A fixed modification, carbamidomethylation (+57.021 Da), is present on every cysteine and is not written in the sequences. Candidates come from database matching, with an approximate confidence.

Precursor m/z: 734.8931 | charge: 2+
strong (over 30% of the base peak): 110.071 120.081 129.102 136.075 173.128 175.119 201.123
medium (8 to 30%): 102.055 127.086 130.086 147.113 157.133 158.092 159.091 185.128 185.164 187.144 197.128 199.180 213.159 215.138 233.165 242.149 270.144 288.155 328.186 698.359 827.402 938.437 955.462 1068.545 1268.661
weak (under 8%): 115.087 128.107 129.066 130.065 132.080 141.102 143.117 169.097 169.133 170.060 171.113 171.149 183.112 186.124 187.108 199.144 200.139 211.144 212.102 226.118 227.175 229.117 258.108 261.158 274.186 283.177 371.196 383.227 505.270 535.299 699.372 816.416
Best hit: TVSLLQEYFNVR (confidence 0.99)
Monoisotopic mass: 1467.7722 Da | Explained intensity: 59% | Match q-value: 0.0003 | Stretches of unproven order: T1-V2, F9-N10
Peak identities:
y1: 175.119
y2: 274.186
y4: 535.299
y5: 698.359
y6: 827.402
y7: 955.462
y8: 1068.545
y10: 1268.661
b2: 201.123
b3: 288.155
y1-NH3: 158.092
y7-NH3: 938.437
b2-H2O: 183.112
b3-H2O: 270.144
b4-H2O: 383.227
a2: 173.128
int VS-H2O: 169.097
int VS: 187.108
int LL-CO: 199.180
int LL: 227.175
int LQ: 242.149
int QE: 258.108
immonium E: 102.055
immonium F: 120.081
immonium Y: 136.075

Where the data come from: The protease here was trypsin. Ions fragmented via HCD.